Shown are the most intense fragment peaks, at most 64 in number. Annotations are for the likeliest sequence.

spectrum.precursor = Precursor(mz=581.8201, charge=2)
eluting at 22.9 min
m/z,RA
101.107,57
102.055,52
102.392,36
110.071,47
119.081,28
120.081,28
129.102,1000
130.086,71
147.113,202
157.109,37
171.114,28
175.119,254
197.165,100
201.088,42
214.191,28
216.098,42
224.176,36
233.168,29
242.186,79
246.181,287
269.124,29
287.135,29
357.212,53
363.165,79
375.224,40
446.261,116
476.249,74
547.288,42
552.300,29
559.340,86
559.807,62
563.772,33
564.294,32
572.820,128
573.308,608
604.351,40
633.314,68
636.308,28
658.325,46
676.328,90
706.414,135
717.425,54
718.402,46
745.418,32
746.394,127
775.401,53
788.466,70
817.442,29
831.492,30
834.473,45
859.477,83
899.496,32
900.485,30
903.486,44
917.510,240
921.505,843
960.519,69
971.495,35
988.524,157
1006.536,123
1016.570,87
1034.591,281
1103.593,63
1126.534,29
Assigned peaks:
- 102.055: E immonium
- 120.081: F immonium
- 157.109: y1-H2O+
- 175.119: y1+
- 216.098: internal GTG
- 287.135: y2-NH3+
- 363.165: internal GFGT
- 572.820: p-H2O++
- 573.308: p-NH3++
- 633.314: b7+
- 718.402: a8+
- 745.418: y7+
- 746.394: b8+
- 859.477: b9+
- 960.519: a10+
- 971.495: b10-NH3+
- 988.524: b10+
- 1006.536: y10+
Rank 1: RGGFGTGLLER (confidence 99%)
Mods: none
Chemical formula: C50H83N17O15
Monoisotopic mass: 1161.6255 Da
Matched intensity: 29%
Bonds covered: 6 of 10
Protein match: 3-deoxy-D-manno-octulosonic acid transferase (Amuc_0474, B2UNU2)
Protein positions: 32-42
Protein's organism: Akkermansia muciniphila
Neutral mass: 1161.626 Da
Order not shown by the fragments: G2-F4, G5-G7
Looks chimeric with: KISQFIAEVK (2+), giving y1+ 147.113, b2+ 242.186, y2+ 246.181, y3+ 375.224, y4+ 446.261, y6+ 706.414, b6+ 717.425, b7+ 788.466, y7+ 834.473, b8+ 917.510, y8+ 921.505, b9+ 1016.570, y9+ 1034.591

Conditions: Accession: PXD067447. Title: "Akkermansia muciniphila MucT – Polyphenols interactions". The biological material was derived from Akkermansia muciniphila ATCC BAA-835. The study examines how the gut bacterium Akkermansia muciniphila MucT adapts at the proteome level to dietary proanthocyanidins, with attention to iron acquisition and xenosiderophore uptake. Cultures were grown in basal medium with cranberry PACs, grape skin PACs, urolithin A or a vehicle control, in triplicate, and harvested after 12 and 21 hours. Sample conditions: strain: MucT (ATCC BAA-835); material: cells; medium: basal medium; treatment: vehicle control; time: 12 h. Digestion of the proteins employed trypsin. For these measurements the instrument was Orbitrap Exploris 480 and fragmentation was done by HCD.